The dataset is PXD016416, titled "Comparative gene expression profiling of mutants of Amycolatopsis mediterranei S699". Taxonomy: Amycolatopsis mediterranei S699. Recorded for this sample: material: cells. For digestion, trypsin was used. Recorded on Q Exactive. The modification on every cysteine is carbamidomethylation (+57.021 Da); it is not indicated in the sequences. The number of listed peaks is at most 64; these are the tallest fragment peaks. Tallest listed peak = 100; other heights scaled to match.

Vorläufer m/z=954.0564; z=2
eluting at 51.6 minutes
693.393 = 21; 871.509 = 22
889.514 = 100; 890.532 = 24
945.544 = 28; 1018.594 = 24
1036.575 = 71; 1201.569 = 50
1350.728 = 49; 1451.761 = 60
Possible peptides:
  KLTITSQVFPVLAGSAFK (confidence 0.90)
Calculated mass: 1906.0928 Da; Matched intensity: 83%; Bonds covered: 5 of 17; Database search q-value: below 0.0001; Species: Amycolatopsis mediterranei; Order taken from the database: K1-I4, S6-V8, P10-V11, L12-K18
Ion assignments:
693.393 = 21 = y7; 871.509 = 22 = b8
889.514 = 100 = y9; 890.532 = 24 = ?
945.544 = 28 = parent-NH3 2+; 1018.594 = 24 = b9
1036.575 = 71 = y10; 1201.569 = 50 = ?
1350.728 = 49 = y13; 1451.761 = 60 = y14